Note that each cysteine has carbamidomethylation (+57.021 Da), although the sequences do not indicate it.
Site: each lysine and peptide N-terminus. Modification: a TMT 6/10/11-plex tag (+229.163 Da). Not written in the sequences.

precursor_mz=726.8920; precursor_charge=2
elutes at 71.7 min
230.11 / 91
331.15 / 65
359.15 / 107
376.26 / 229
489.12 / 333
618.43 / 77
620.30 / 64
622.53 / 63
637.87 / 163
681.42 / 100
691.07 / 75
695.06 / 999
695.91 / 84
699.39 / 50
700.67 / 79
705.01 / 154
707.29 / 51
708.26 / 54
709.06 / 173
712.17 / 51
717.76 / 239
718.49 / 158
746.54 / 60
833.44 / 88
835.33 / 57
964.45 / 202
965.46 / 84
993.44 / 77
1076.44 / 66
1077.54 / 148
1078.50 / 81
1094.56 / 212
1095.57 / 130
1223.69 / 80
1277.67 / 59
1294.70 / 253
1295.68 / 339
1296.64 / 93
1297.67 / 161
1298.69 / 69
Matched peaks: 376.26 (y1 +K); 489.12 (y2 +L); 618.43 (y3 +E); 746.54 (y4 +Q); 833.44 (y5 +S); 993.44 (y6 +C); 1094.56 (y7 +T); 359.15 (b1 +E); 620.30 (b3 +TC); 707.29 (b4 +S); 835.33 (b5 +Q); 964.45 (b6 +E); 1077.54 (b7 +L); 1076.44 (y7-H2O); 331.15 (a1); 717.76 (p-H2O 2+); 965.46 (b6 isotope); 1078.50 (b7 isotope); 1095.57 (y7 isotope)
Plausible peptides:
1. ETCSQELK (firm)
Modifications: only the fixed ones | Formula: C55[13C]8H107N13[15N]2O21S | Calculated mass: 1451.7696 Da | Intensity explained: 41% | Backbone bonds with an ion: 7 of 7 | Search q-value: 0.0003 | From protein: Germinal-center associated nuclear protein (MCM3AP, O60318) | Residues: 1187-1194 | Protein's organism: Homo sapiens | Neutral mass: 1451.769 Da | Residues the ladder does not order: none

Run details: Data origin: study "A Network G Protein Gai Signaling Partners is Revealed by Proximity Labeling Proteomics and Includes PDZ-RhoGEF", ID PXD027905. The sample was obtained from Homo sapiens. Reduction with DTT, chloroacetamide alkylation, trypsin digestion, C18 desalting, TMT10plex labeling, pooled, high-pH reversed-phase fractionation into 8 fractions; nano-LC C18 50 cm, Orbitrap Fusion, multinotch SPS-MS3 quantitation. Proteins were cut into peptides with trypsin. Instrument: Orbitrap Fusion (fragmentation by CID). Fragments were measured at unit resolution, so match them within 0.5 m/z.